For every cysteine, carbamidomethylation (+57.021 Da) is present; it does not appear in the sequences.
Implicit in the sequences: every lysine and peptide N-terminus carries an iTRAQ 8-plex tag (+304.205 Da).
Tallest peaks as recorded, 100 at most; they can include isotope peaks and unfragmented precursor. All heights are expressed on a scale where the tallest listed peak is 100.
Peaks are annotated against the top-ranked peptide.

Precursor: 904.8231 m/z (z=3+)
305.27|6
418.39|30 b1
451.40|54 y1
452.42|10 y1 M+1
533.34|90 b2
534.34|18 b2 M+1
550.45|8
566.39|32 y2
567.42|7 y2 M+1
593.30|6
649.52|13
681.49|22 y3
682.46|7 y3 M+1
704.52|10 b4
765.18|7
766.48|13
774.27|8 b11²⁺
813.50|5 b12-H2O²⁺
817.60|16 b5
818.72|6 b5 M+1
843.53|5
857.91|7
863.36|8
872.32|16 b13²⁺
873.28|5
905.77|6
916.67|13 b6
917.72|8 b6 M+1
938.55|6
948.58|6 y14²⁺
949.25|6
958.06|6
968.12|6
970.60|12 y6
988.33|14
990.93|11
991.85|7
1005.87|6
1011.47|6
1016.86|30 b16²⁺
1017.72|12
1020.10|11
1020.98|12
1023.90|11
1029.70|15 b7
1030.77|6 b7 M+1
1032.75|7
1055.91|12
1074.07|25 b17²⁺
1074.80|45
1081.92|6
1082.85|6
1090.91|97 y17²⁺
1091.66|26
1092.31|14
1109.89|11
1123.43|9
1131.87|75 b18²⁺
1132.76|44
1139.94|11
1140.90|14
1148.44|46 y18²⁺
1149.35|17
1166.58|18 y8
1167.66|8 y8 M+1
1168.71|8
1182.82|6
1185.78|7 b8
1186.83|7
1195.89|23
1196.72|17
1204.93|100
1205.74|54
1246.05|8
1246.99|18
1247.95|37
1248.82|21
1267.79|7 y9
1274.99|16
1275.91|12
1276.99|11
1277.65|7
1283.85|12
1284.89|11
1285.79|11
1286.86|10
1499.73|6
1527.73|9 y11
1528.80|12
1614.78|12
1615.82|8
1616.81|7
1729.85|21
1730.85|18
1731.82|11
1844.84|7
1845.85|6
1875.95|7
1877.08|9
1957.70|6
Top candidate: IDGNLVIRPYTPVSSDDDK [99%]
Elemental formula: C105[13C]14H194N30[15N]2O39
Calculated mass: 2711.4591 Da
Error: -4.3 ppm
Intensity explained: 43%
Cleavages seen: 13 of 18
Protein match: NADH-cytochrome b5 reductase 3 (Cyb5r3, P20070)
Observed mass: 2711.447 Da
Residues the ladder does not order: G3-N4, P9-Y10, P12-V13, S14-D16

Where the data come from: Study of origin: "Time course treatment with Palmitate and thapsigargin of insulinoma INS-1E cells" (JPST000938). Species of origin: Rattus rattus. The protease used was trypsin. Instrument: LTQ Orbitrap Velos (fragmentation by CID). The fragment scans are low resolution (about ±0.5 m/z).